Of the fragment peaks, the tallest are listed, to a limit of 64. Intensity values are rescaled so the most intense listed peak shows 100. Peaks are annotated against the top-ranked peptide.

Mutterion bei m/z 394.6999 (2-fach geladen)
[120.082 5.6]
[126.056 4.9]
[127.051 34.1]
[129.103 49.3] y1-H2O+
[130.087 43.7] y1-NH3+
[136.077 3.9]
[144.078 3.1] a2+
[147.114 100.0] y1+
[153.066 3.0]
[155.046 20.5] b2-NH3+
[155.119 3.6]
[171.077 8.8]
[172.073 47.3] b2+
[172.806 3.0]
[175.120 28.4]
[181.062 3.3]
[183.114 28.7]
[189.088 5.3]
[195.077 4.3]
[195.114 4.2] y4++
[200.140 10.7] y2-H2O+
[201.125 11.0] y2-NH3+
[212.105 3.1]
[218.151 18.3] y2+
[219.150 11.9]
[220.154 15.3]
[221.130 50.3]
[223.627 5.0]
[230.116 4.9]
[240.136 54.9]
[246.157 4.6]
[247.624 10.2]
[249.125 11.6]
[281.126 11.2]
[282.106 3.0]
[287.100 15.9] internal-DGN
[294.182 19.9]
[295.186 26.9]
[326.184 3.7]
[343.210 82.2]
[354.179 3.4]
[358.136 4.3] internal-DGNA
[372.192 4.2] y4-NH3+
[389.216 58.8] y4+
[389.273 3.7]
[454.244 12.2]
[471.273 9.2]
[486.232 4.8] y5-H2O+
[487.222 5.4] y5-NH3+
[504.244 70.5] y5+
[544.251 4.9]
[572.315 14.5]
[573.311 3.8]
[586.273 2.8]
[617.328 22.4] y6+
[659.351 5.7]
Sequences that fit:
- GNIDGNAK	near certain
Modified residues: none
Error: +3.6 ppm
Share of listed intensity explained: 49%
Backbone bonds with an ion: 5 of 7
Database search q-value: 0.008
Precursor neutral mass: 787.385 Da
Order not shown by the fragments: G1-N2, G5-N6

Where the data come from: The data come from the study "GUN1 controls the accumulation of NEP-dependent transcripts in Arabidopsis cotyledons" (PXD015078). Sampled organism(s): Arabidopsis thaliana. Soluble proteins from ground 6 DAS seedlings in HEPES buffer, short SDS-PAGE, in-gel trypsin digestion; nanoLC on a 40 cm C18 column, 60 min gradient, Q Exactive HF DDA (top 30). Conditions of this sample: strain: Col-0; genotype: wild type; material: seedlings (cotyledons); treatment: lincomycin; time: 6 days after sowing; extract: soluble protein fraction. Peptides were produced with trypsin as the protease.